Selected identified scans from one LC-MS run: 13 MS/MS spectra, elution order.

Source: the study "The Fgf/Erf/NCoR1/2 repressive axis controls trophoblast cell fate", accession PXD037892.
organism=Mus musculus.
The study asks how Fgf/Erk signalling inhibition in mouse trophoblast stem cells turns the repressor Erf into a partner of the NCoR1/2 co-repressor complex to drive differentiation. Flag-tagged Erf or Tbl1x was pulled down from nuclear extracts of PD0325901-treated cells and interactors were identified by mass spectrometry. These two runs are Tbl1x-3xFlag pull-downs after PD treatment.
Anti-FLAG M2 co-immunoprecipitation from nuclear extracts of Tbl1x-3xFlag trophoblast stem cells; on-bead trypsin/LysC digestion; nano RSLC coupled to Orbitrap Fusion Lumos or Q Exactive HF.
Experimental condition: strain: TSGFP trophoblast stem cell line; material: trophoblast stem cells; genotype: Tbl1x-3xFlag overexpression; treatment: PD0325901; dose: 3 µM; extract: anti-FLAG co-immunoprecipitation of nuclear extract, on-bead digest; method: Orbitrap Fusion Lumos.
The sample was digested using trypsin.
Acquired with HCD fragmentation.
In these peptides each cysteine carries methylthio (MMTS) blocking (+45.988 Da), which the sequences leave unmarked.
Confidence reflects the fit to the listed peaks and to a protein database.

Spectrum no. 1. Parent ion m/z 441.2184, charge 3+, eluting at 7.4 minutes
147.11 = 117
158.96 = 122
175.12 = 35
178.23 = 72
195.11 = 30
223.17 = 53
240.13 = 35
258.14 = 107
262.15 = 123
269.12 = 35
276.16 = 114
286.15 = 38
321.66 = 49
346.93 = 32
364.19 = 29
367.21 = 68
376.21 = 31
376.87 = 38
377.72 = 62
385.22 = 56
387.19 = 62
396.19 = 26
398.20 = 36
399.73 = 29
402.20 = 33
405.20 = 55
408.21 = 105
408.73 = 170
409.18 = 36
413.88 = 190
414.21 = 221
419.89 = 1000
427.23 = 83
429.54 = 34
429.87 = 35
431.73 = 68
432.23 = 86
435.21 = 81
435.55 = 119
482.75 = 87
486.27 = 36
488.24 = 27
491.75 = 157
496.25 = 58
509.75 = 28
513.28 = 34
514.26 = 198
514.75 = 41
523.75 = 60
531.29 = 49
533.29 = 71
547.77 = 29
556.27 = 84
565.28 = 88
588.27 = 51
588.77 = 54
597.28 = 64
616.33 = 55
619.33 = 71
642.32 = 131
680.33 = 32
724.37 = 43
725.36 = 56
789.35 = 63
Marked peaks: y1 = 147.11; y2-H2O = 258.14; b2-NH3 = 269.12; y2 = 276.16; b2 = 286.15; b5(2+) = 321.66; b3-H2O = 367.21; b3 = 385.22; y3-H2O = 387.19; y6-NH3(2+) = 396.19; y9(3+) = 398.20; y3 = 405.20; precursor-CH4SO(3+) = 419.89; precursor-H2O(3+) = 435.21; precursor-NH3(3+) = 435.55; a4 = 486.27; b4-H2O = 496.25; y8-H2O(2+) = 509.75; internal RVEQ = 513.28; b4 = 514.26; b8-H2O(2+) = 514.75; b8(2+) = 523.75; y4 = 533.29; b9(2+) = 588.27; b9(2+) M+1 = 588.77; y5-CH4SO = 616.33; b5 = 642.32; y5 = 680.33; b6 = 789.35
ID: ERVEQM[Oxidation]KEEK [high, 99%]
Mass error: -0.8 ppm
Explained intensity: 53%
Cleavages seen: 9 of 9

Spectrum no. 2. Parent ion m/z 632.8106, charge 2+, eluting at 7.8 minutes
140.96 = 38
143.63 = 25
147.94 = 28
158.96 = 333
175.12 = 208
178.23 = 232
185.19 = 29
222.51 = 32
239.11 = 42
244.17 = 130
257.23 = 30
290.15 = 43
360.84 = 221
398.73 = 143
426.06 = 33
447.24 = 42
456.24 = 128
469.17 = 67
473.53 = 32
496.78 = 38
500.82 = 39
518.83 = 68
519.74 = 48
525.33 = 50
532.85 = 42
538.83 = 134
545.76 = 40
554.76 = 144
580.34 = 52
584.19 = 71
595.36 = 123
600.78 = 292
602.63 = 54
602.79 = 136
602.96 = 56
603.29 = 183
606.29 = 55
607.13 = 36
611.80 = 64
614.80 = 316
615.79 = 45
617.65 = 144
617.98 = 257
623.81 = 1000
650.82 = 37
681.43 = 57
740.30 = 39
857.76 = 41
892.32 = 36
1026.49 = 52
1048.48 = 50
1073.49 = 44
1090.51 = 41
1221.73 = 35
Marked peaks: y1 = 175.12; b2 = 239.11; y6(2+) = 398.73; y7-H2O(2+) = 447.24; y7(2+) = 456.24; b4 = 469.17; y4 = 525.33; b9(2+) = 545.76; b5 = 584.19; precursor-H2O(2+) = 623.81; y5 = 681.43; b9 = 1090.51
ID: HTDDDRPPRR [high, 99%]
Mass error: -0.2 ppm
Explained intensity: 33%
Cleavages seen: 6 of 9

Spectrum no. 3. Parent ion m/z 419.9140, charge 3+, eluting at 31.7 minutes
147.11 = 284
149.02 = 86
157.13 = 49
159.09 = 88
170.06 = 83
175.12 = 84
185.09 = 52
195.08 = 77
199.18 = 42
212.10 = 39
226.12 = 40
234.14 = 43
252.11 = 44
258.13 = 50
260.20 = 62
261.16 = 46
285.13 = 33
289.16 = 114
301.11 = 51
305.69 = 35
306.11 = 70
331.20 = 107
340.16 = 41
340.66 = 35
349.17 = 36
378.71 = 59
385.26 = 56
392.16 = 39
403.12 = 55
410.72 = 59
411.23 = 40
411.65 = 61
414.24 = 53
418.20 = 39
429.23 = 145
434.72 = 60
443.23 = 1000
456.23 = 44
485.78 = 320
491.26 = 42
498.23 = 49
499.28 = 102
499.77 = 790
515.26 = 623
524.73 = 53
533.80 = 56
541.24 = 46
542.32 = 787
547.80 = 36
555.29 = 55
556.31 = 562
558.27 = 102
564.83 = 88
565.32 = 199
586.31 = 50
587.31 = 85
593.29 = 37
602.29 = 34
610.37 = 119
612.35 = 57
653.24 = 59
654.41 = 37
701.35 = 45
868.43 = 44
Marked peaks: y1 = 147.11; y2 = 260.20; b6(2+) = 378.71; precursor-NH3(3+) = 414.24; b7-NH3(2+) = 434.72; b7(2+) = 443.23; b8-NH3(2+) = 491.26; b8(2+) = 499.77; y9-H2O(2+) = 542.32; b9-NH3(2+) = 547.80; b9(2+) = 556.31; b7-NH3 = 868.43
ID: RTVNREELLK [fairly high, 90%]
Mass error: +0.1 ppm
Explained intensity: 48%
Cleavages seen: 4 of 9

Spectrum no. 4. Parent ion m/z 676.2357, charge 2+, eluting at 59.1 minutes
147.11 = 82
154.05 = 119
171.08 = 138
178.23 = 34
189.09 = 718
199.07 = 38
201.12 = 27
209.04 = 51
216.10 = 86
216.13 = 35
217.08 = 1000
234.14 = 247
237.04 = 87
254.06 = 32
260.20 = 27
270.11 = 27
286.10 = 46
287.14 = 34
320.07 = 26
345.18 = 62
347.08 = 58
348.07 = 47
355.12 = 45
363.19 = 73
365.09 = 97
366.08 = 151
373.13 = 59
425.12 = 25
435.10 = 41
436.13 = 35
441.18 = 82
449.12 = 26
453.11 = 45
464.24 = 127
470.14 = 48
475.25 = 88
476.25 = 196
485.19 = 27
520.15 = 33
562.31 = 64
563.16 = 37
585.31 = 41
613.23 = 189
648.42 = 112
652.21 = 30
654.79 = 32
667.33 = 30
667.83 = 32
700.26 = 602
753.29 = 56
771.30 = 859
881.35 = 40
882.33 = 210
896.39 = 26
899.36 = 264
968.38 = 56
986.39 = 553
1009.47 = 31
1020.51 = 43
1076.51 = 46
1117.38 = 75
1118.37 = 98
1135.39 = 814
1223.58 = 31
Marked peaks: y1 = 147.11; a2 = 189.09; b2-H2O = 199.07; internal CS-CO = 209.04; internal SQ = 216.10; y2-H2O = 216.13; b2 = 217.08; y2 = 234.14; internal CS = 237.04; internal SQA = 287.14; y3-H2O = 345.18; internal CSQ-H2O = 347.08; b3-H2O = 348.07; y3 = 363.19; internal CSQ = 365.09; b3 = 366.08; a4 = 425.12; b4-H2O = 435.10; internal CSQA = 436.13; y8-H2O(2+) = 441.18; b4 = 453.11; y4 = 464.24; y9-NH3(2+) = 485.19; b5-H2O = 563.16; y5 = 613.23; b6 = 652.21; y6 = 700.26; y7-H2O = 753.29; y7 = 771.30; y8-H2O = 881.35; y8-NH3 = 882.33; y8 = 899.36; y9-H2O = 968.38; y9 = 986.39; y10-H2O = 1117.38; y10-NH3 = 1118.37; y10 = 1135.39
ID: SECSQASCTESK [high, 99%]
Mass error: +0.6 ppm
Explained intensity: 83%
Cleavages seen: 10 of 11

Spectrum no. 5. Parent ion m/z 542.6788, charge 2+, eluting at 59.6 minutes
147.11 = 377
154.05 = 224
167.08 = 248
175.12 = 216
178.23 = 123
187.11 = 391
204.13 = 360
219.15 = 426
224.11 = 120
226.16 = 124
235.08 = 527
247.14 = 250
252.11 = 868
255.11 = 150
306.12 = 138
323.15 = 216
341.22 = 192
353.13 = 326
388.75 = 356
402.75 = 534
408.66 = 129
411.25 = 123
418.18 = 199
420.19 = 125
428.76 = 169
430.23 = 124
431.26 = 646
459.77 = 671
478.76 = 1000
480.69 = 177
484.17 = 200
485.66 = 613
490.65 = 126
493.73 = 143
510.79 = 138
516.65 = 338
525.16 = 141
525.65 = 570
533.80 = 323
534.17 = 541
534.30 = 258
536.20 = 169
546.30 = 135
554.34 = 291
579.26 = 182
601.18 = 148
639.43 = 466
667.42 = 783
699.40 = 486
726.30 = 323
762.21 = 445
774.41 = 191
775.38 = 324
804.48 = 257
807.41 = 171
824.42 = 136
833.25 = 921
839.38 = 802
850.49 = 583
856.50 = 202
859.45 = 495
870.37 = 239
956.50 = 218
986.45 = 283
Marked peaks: y1 = 147.11; y2-NH3 = 187.11; y2 = 204.13; a2 = 224.11; b2-NH3 = 235.08; b2 = 252.11; b3-NH3 = 306.12; b3 = 323.15; y3 = 353.13; y4 = 484.17; y8(2+) = 485.66; precursor-NH3(2+) = 534.17; b5 = 601.18; y6 = 762.21; y7 = 833.25
ID: NHACEMCGK [high, 99%]
Mass error: +0.2 ppm
Explained intensity: 29%
Cleavages seen: 7 of 8

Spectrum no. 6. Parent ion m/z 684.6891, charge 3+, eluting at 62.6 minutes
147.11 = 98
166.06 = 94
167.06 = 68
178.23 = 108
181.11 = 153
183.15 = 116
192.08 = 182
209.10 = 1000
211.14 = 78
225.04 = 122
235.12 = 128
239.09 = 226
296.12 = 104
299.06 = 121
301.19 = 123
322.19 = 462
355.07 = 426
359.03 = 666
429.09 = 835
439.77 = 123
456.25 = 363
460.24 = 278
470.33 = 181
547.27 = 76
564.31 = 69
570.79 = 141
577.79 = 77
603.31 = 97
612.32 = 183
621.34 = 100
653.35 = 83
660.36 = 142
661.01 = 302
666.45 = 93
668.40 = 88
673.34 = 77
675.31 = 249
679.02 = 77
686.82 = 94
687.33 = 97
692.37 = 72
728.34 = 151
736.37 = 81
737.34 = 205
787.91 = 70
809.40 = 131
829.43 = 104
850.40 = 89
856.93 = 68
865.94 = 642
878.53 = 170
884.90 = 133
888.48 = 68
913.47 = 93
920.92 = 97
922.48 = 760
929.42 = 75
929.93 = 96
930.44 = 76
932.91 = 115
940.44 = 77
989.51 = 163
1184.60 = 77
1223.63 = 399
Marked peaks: y1 = 147.11; a2 = 181.11; b2 = 209.10; internal HP = 235.12; b3 = 322.19; y4 = 460.24; y5 = 547.27; b5 = 564.31; y11-H2O(2+) = 603.31; y11(2+) = 612.32; y6 = 660.36; y17(3+) = 661.01; b6 = 692.37; y13-NH3(2+) = 736.37; b14-H2O(2+) = 787.91; y14(2+) = 809.40; b7 = 829.43; y15-H2O(2+) = 856.93; y15(2+) = 865.94; y16-H2O(2+) = 913.47; y16(2+) = 922.48; y9 = 989.51; y11 = 1223.63
ID: AHILEQHPHTLDLSPSEK [high, 99%]
Mass error: +0.9 ppm
Explained intensity: 46%
Cleavages seen: 12 of 17

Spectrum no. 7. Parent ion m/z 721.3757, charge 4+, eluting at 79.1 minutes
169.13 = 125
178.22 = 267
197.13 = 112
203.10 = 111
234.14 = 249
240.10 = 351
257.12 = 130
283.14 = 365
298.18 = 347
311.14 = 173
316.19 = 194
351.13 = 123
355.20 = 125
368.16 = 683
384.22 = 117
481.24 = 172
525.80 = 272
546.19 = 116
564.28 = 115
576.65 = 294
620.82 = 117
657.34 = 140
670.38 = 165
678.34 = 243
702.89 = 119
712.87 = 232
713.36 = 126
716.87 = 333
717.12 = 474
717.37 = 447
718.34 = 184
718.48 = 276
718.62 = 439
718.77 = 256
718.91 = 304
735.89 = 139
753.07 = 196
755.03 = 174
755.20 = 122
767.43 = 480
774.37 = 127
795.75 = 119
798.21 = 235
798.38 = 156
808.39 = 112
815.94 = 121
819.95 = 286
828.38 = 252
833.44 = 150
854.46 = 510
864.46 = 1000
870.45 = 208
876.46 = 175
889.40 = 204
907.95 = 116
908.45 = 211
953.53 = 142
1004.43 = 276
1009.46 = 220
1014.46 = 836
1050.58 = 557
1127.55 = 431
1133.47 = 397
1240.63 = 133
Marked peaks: internal PV-CO = 169.13; internal PV = 197.13; y2 = 234.14; b2-NH3 = 240.10; b2 = 257.12; internal PEK = 355.20; b3-NH3 = 368.16; y7(2+) = 384.22; b4-NH3 = 481.24; y10(2+) = 525.80; y16(3+) = 576.65; y24(4+) = 657.34; y6 = 670.38; internal PPEPEK = 678.34; y13(2+) = 702.89; precursor-H2O(4+) = 716.87; precursor-NH3(4+) = 717.12; precursor-NH3(4+) M+1 = 717.37; y7 = 767.43; y22(3+) = 795.75; y15(2+) = 815.94; y23(3+) = 833.44; y8 = 854.46; y16(2+) = 864.46; b16-H2O(2+) = 907.95; b16-H2O(2+) M+1 = 908.45; y9 = 953.53; b9-H2O = 1009.46; y10 = 1050.58
ID: QQQLEEEAAKPPEPEKPVSPPPIESK [fairly high, 90%]
Mass error: +1.0 ppm
Explained intensity: 50%
Cleavages seen: 12 of 25

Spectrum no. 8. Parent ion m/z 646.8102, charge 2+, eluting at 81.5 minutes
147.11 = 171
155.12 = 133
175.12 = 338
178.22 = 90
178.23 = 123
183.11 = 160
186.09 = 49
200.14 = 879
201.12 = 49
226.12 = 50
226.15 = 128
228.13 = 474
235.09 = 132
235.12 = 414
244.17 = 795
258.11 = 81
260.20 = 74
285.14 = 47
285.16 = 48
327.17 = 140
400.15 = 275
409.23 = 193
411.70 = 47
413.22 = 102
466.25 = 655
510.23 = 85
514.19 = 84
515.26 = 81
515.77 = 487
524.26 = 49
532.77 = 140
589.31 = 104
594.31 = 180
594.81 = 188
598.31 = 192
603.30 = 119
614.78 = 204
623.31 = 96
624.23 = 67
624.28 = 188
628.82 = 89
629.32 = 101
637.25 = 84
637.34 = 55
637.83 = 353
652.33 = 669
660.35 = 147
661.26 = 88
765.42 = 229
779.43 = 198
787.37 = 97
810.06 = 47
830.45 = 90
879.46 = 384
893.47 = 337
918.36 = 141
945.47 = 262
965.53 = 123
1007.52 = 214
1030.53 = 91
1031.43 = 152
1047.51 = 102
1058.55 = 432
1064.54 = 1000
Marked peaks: y1 = 147.11; y2-H2O = 226.15; a2 = 235.09; y2 = 244.17; b3 = 400.15; b4 = 514.19; y9(2+) = 515.77; b5 = 661.26; y7 = 779.43; y8 = 893.47; b8-H2O = 918.36; y9 = 1030.53
ID: CLHNFTSSLPK [high, 99%]
Mass error: +0.4 ppm
Explained intensity: 22%
Cleavages seen: 6 of 10
Another precursor seems to contribute: NLGQNLWGPHR, charge 2, m/z 646.34; its peaks: y1 = 175.12; b2 = 228.13; b3 = 285.16; y3 = 409.23; b4 = 413.22; y4 = 466.25; y5 = 652.33; y6 = 765.42; y7 = 879.46; y8 = 1007.52; y9 = 1064.54

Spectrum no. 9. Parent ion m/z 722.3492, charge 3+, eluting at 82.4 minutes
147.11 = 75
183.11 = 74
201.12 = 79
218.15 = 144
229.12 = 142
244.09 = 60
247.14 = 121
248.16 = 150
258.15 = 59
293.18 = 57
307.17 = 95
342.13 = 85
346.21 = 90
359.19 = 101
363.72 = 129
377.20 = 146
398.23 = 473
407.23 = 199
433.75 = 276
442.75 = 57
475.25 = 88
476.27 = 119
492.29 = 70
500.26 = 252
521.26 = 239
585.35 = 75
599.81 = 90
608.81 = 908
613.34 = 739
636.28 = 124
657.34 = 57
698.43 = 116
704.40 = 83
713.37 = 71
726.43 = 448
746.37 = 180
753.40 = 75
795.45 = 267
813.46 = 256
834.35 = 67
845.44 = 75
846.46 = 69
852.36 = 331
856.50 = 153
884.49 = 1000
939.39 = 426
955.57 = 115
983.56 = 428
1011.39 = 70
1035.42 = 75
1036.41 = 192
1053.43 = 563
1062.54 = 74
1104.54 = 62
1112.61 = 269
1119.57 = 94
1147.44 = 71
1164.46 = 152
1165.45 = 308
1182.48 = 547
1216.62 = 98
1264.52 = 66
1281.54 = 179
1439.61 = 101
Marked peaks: y1 = 147.11; y2-NH3 = 201.12; y2 = 218.15; internal VE = 229.12; internal EN = 244.09; internal SAV = 258.15; b6(2+) = 307.17; b7(2+) = 363.72; b8-H2O(2+) = 398.23; b8(2+) = 407.23; b9-H2O(2+) = 433.75; b9(2+) = 442.75; b10(2+) = 492.29; b5 = 500.26; y5 = 521.26; a6 = 585.35; b6 = 613.34; y6 = 636.28; b13(2+) = 657.34; a7 = 698.43; b7 = 726.43; b8-H2O = 795.45; b8 = 813.46; y8-H2O = 834.35; y8 = 852.36; a9 = 856.50; b9 = 884.49; y9 = 939.39; a10 = 955.57; b10 = 983.56; y10-H2O = 1035.42; y10-NH3 = 1036.41; y10 = 1053.43; b11 = 1112.61; y11-H2O = 1164.46; y11-NH3 = 1165.45; y11 = 1182.48; y12-NH3 = 1264.52; y12 = 1281.54; y14 = 1439.61
ID: RASQGLISAVENSESDSSEAK [high, 99%]
Mass error: +0.6 ppm
Explained intensity: 75%
Cleavages seen: 13 of 20

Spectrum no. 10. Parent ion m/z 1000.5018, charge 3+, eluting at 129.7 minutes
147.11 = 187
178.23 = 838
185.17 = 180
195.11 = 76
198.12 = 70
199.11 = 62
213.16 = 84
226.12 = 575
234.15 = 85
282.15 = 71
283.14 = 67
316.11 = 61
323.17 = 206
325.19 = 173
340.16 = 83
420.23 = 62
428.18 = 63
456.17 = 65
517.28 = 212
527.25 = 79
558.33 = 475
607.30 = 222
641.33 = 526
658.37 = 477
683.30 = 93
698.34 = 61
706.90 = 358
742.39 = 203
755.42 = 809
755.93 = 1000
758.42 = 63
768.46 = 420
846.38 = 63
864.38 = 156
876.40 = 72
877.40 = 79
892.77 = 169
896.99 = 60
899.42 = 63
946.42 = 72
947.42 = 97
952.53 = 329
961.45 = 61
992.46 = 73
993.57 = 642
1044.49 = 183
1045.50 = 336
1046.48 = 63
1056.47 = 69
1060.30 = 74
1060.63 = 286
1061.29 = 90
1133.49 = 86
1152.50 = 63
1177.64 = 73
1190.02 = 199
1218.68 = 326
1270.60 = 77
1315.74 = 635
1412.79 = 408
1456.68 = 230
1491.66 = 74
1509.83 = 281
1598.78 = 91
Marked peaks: y1 = 147.11; internal PP = 195.11; internal PQ-CO = 198.12; internal PQ = 226.12; y2 = 234.15; internal GPQ = 283.14; internal GEE = 316.11; internal PQP = 323.17; internal PGAV = 325.19; internal GGPQ = 340.16; internal PQPP = 420.23; internal PQPPP = 517.28; y6 = 558.33; y13(2+) = 658.37; y14(2+) = 706.90; y15(2+) = 755.42; y15(2+) M+1 = 755.93; y8 = 768.46; b8 = 864.38; y10 = 993.57; b10-H2O = 1133.49; y12 = 1218.68; y13 = 1315.74; y14 = 1412.79; y15 = 1509.83
ID: YSGEEGLQTWGGPQPPPPQPQPLPGAVSK [fairly high, 90%]
Mass error: +0.4 ppm
Explained intensity: 58%
Cleavages seen: 10 of 28

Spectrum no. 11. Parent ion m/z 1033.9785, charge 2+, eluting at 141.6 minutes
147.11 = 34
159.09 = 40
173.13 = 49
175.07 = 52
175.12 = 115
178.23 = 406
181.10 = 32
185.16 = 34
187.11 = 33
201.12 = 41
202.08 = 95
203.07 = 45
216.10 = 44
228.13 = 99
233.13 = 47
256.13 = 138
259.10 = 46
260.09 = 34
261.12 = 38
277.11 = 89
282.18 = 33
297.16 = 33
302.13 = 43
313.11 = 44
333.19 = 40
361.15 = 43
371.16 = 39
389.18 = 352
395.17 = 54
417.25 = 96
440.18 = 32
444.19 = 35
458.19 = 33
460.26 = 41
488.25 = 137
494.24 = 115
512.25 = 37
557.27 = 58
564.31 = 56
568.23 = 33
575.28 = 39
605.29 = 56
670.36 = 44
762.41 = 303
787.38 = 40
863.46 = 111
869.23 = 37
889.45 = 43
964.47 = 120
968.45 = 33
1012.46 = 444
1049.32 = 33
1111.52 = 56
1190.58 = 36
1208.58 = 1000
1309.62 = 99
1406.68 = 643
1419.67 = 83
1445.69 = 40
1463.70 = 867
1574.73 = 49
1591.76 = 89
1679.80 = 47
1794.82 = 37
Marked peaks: b2 = 175.07; y1 = 175.12; internal SV = 187.11; internal DS = 203.07; internal SQ = 216.10; b3-H2O = 256.13; internal SVD = 302.13; b4-H2O = 371.16; y3 = 417.25; b5-H2O = 458.19; y4 = 564.31; y6 = 762.41; y14-H2O(2+) = 787.38; y7 = 863.46; y8 = 1012.46; y9 = 1111.52; y10-H2O = 1190.58; y10 = 1208.58; y11 = 1309.62; y12 = 1406.68; y13-H2O = 1445.69; y13 = 1463.70; y14-NH3 = 1574.73; y14 = 1591.76
ID: SSVDSQGPTPVCTPTFLER [high, 99%]
Mass error: -1.2 ppm
Explained intensity: 62%
Cleavages seen: 13 of 18

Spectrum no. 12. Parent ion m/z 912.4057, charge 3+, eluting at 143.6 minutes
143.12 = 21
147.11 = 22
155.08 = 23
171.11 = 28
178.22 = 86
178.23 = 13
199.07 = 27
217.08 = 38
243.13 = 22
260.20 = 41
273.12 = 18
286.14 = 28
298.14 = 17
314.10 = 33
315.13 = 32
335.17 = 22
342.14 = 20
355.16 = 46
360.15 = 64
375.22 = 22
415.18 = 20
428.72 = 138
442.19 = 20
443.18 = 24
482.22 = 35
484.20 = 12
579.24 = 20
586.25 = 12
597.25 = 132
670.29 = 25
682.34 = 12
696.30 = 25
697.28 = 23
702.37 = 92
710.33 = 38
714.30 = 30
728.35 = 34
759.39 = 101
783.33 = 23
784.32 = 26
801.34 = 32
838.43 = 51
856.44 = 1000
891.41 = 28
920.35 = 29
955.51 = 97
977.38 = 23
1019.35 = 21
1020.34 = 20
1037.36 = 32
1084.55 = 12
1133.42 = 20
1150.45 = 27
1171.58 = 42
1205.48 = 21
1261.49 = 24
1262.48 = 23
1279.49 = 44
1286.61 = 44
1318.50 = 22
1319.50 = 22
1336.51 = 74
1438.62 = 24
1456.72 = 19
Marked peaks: internal GL-CO = 143.12; y1 = 147.11; internal PG = 155.08; internal GL = 171.11; internal SE-H2O = 199.07; internal SE = 217.08; internal LE = 243.13; y2 = 260.20; b3 = 273.12; internal GLD = 286.14; b4-H2O = 342.14; internal PEQ = 355.16; b4 = 360.15; y3 = 375.22; internal EGLD = 415.18; y8(2+) = 428.72; internal SPEQ = 442.19; internal PTED = 443.18; internal PGPTE = 482.22; b6 = 586.25; internal PGPTED = 597.25; b7-H2O = 696.30; b7-NH3 = 697.28; y6 = 702.37; b7 = 714.30; y7 = 759.39; b8-H2O = 783.33; b8-NH3 = 784.32; b8 = 801.34; y8-H2O = 838.43; y8 = 856.44; y9 = 955.51; b10-H2O = 1019.35; b10-NH3 = 1020.34; b10 = 1037.36; y10 = 1084.55; b11-NH3 = 1133.42; b11 = 1150.45; y11 = 1171.58; b12-H2O = 1261.49; b12-NH3 = 1262.48; b12 = 1279.49; y12 = 1286.61; b13-H2O = 1318.50; b13-NH3 = 1319.50; b13 = 1336.51; y14 = 1456.72
ID: ASNSPEQSSCLEGLDSEVPGPTEDLK [high, 99%]
Mass error: +0.1 ppm
Explained intensity: 85%
Cleavages seen: 19 of 25

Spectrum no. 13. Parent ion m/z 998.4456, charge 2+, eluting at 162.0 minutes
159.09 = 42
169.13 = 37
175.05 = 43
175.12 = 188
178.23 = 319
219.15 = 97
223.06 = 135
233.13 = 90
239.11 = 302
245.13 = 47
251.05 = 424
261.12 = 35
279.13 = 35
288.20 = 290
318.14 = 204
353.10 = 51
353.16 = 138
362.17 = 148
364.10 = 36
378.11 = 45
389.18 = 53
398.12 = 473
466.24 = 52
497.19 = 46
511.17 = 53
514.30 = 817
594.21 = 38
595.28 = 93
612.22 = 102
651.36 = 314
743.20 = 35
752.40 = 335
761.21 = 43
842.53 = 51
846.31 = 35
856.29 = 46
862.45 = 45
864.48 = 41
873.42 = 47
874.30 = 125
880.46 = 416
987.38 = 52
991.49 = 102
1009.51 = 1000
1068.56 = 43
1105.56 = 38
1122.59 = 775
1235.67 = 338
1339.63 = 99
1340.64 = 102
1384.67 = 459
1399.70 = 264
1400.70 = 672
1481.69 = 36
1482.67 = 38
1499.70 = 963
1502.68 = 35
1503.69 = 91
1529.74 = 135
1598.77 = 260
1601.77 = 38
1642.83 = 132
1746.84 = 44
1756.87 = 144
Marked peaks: y1 = 175.12; a2 = 223.06; b2 = 251.05; y2 = 288.20; internal FVD = 362.17; internal VDC = 364.10; internal DCL = 378.11; b3 = 398.12; b4 = 497.19; internal CFVD = 511.17; y4 = 514.30; b5-H2O = 594.21; b5 = 612.22; y5 = 651.36; b6-H2O = 743.20; y6 = 752.40; b6 = 761.21; a7 = 846.31; b7-H2O = 856.29; y7-H2O = 862.45; y14(2+) = 873.42; b7 = 874.30; y7 = 880.46; b8 = 987.38; y8-H2O = 991.49; y8 = 1009.51; y9-NH3 = 1105.56; y9 = 1122.59; y10 = 1235.67; y11 = 1384.67; y12-H2O = 1481.69; y12-NH3 = 1482.67; y12 = 1499.70; y13 = 1598.77
ID: TCFVDCLIEQTHPEIR [high, 99%]
Mass error: +2.2 ppm
Explained intensity: 70%
Cleavages seen: 13 of 15
Another precursor seems to contribute: THNLEPYFESFINNLR, charge 2, m/z 997.49; its peaks: b2 = 239.11; b3 = 353.16; b4 = 466.24; b5 = 595.28; y11 = 1399.70